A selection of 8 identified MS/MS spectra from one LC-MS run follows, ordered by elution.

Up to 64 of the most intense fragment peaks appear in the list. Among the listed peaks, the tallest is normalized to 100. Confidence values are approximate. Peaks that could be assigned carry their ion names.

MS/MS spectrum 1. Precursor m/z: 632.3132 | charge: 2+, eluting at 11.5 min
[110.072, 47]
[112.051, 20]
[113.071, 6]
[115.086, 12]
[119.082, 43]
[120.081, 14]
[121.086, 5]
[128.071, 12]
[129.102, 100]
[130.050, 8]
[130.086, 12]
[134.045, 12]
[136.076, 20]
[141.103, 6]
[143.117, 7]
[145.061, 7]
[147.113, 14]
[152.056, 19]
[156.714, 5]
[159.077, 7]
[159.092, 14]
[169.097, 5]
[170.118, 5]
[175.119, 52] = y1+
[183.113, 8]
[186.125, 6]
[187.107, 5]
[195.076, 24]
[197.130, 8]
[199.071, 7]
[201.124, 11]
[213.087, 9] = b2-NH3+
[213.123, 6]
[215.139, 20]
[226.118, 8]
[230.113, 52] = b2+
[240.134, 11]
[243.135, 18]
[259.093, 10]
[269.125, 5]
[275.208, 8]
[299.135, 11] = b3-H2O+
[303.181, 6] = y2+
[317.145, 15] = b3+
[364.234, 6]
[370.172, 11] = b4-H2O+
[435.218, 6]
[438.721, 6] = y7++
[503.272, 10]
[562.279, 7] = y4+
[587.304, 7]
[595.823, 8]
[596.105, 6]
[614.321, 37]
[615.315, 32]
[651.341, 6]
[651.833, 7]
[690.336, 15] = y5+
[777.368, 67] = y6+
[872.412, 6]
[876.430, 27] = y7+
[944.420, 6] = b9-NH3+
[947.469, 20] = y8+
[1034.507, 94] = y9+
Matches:
1. TQSAVSQQMQR (prob. 99%)
PTMs: none | Elemental formula: C49H86N18O19S | Precursor error: +6.4 ppm

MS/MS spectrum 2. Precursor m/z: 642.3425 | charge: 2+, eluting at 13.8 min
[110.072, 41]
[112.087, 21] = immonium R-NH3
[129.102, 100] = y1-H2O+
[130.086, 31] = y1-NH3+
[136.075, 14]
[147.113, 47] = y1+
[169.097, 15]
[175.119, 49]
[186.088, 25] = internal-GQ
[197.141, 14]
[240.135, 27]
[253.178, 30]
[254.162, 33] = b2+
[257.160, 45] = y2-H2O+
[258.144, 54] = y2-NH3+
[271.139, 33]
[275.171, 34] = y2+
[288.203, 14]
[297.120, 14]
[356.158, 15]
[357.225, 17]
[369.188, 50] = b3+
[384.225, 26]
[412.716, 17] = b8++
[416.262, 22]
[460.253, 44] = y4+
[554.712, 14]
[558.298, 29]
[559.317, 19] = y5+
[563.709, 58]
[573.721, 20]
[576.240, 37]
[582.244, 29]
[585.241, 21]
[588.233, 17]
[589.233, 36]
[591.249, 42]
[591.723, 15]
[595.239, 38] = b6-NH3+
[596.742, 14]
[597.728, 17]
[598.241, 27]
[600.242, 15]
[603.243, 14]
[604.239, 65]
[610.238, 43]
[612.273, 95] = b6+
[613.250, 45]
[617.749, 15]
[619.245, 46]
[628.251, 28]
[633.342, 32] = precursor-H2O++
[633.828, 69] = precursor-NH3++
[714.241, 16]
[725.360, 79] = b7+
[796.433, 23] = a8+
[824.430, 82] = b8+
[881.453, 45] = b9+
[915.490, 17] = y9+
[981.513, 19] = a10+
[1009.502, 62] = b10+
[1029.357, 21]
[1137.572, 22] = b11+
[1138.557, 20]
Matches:
1. RPDAGDIVGQQK (prob. 99%)
PTMs: none | Elemental formula: C53H90N18O19 | Precursor error: +5.8 ppm

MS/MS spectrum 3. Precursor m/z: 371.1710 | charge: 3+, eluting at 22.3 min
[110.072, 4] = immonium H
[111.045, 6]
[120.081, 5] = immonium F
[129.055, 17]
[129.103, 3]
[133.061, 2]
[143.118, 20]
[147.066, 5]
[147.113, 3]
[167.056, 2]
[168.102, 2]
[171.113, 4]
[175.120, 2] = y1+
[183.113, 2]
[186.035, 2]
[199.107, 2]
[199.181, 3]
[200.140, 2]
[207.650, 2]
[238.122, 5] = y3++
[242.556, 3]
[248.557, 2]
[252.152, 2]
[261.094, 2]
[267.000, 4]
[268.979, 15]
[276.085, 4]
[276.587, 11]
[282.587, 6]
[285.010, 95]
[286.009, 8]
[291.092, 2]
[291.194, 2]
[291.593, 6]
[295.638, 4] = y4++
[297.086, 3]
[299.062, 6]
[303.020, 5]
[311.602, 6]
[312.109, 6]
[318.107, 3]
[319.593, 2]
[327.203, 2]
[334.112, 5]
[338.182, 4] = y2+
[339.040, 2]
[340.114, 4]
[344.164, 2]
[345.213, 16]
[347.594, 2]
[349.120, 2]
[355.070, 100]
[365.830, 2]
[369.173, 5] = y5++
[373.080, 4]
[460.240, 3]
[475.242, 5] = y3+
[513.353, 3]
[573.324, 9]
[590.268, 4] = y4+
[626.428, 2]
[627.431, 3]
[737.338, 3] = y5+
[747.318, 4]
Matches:
1. M(+15.99)NIFDHYR (prob. 90%)
PTMs: oxidation on M1 | Elemental formula: C49H70N14O14S | Precursor error: -0.4 ppm

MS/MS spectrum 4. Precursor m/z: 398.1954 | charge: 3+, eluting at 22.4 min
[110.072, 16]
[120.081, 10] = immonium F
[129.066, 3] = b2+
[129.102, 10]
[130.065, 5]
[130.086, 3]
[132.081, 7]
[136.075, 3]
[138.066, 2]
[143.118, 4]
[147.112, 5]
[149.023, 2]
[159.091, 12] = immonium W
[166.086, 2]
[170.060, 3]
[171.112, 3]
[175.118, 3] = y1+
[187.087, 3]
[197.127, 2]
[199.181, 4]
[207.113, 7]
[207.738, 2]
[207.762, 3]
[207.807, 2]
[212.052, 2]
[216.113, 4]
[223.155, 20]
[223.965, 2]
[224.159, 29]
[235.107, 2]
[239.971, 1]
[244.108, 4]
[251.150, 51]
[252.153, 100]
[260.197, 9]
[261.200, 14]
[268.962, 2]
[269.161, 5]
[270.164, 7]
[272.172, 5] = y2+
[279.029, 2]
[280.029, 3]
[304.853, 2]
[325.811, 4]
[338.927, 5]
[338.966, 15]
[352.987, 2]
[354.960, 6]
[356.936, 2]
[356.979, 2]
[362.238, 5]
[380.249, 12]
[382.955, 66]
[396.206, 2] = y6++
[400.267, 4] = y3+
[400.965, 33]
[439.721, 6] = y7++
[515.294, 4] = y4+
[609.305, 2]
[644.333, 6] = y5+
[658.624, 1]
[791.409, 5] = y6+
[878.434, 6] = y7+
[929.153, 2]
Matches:
1. AGWSFEDKPR (prob. 90%)
PTMs: none | Elemental formula: C54H77N15O16 | Precursor error: -2.4 ppm

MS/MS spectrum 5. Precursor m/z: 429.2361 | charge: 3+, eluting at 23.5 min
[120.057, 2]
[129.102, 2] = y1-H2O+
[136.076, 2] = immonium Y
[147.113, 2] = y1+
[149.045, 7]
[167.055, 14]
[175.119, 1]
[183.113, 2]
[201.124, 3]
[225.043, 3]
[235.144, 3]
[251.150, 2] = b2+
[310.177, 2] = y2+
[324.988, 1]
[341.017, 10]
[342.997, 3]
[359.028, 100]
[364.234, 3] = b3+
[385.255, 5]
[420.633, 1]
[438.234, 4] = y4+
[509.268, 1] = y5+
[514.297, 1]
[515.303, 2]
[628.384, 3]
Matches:
1. LHLIGNEAGAYK (prob. 90%)
PTMs: none | Elemental formula: C58H92N16O17 | Precursor error: +3.0 ppm

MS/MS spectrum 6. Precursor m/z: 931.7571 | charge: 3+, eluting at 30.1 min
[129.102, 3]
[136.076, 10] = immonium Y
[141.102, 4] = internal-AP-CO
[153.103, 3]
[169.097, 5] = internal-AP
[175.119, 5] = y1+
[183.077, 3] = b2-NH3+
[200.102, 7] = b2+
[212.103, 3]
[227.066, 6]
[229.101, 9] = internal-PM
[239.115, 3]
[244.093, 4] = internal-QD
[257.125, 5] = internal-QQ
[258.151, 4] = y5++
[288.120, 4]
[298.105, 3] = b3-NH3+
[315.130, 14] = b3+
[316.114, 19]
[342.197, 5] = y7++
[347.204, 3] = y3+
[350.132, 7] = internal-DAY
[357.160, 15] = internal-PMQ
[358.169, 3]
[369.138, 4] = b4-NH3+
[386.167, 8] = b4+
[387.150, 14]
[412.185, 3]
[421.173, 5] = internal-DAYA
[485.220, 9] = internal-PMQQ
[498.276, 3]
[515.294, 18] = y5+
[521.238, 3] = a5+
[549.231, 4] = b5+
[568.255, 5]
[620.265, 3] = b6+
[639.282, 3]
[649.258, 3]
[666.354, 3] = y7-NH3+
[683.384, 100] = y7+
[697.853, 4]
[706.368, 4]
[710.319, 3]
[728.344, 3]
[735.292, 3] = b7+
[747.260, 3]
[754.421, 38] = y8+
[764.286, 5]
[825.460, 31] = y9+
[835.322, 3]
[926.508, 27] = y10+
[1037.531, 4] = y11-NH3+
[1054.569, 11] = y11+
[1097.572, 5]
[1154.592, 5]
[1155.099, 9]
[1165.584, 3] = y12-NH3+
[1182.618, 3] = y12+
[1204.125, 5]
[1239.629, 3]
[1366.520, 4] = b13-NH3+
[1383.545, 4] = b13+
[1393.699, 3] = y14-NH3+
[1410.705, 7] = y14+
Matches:
1. AQDAYADGYQDNAPMQQTAAPAPAATR (prob. 99%)
PTMs: none | Elemental formula: C117H177N35O43S | Precursor error: +1.2 ppm

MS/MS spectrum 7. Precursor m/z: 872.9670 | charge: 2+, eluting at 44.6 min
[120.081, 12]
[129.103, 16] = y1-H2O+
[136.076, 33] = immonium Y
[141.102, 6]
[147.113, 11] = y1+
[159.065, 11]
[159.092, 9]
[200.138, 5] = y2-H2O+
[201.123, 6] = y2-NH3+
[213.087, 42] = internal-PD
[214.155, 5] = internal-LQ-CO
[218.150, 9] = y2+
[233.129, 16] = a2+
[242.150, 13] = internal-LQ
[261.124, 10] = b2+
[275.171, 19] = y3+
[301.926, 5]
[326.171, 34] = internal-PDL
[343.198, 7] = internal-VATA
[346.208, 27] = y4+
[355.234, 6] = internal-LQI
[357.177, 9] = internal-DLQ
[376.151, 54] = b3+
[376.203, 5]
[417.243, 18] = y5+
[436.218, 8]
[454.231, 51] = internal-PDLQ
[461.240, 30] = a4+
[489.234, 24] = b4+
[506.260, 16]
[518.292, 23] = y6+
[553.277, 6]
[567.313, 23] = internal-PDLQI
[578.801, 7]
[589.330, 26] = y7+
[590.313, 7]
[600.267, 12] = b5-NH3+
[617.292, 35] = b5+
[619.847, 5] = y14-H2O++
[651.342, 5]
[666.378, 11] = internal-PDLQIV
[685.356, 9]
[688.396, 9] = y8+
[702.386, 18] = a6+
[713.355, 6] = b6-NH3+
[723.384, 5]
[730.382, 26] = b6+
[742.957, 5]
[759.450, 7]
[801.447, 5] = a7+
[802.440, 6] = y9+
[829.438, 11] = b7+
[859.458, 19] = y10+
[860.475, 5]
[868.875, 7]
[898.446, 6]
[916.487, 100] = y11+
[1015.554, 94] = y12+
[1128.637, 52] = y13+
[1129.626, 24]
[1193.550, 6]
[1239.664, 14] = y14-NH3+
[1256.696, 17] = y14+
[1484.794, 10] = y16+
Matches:
1. YPDLQIVGGNVATAAGAK (prob. 99%)
PTMs: none | Elemental formula: C77H125N21O25 | Precursor error: +2.2 ppm

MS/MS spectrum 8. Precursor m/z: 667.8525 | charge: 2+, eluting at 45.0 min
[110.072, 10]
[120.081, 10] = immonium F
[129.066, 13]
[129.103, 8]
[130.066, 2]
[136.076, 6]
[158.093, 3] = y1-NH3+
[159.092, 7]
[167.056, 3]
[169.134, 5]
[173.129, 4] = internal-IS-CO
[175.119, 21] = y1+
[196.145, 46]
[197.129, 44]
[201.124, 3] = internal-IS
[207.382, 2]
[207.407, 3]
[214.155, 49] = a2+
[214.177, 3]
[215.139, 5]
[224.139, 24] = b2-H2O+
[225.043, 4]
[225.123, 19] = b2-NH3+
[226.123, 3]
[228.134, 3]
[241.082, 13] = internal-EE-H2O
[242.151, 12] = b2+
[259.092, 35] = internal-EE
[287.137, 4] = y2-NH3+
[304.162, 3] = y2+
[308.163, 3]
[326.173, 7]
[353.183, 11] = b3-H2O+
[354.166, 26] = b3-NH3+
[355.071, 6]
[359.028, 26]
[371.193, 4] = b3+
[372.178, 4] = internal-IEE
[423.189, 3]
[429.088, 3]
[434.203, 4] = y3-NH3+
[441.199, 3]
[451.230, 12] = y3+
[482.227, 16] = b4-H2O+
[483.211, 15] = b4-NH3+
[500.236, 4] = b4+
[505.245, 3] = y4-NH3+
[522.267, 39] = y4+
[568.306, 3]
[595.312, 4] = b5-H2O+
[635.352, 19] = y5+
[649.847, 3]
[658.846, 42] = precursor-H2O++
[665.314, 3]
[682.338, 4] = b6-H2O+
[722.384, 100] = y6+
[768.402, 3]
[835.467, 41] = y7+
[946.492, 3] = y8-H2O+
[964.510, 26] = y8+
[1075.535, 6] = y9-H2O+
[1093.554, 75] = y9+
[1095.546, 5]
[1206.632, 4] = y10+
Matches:
1. QIEEISIAFER (prob. 99%)
PTMs: none | Elemental formula: C59H95N15O20 | Precursor error: +2.0 ppm

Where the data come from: Proteins were proteolysed with trypsin. Tandem mass spectra were obtained on Q Exactive by means of HCD fragmentation.